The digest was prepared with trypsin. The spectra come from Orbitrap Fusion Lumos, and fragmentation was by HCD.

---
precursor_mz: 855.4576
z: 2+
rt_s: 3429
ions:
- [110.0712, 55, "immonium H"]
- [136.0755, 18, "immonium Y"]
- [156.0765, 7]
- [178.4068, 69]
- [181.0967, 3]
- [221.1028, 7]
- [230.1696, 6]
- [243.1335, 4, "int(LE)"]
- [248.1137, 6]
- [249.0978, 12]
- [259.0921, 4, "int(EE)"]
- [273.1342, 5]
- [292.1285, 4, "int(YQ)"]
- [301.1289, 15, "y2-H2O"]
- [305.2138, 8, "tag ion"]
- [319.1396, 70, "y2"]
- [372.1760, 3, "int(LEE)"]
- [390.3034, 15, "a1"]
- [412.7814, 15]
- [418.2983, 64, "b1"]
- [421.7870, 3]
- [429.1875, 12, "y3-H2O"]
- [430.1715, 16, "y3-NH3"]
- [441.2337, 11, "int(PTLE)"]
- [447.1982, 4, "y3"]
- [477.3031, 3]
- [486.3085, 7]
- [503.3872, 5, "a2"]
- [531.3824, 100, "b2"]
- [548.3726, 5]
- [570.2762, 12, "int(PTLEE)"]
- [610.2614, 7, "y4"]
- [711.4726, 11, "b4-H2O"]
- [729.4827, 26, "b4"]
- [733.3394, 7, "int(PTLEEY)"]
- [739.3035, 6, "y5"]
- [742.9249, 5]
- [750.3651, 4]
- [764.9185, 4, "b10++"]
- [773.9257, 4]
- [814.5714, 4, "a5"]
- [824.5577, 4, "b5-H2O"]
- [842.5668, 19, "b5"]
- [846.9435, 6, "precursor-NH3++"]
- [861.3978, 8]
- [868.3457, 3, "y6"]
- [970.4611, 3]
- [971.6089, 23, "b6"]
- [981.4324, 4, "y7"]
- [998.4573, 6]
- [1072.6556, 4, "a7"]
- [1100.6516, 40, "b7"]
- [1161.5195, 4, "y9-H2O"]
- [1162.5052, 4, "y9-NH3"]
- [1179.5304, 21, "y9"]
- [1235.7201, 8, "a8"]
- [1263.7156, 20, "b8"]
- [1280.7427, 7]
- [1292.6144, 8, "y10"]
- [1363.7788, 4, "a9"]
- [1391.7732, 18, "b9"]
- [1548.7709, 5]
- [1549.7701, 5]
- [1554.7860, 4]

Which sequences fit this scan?
(+304.21)-IIPTLEEYQHY (0.99)

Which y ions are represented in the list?
y2, y3, y4, y5, y6, y7, y9 and y10.

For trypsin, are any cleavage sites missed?
No, none.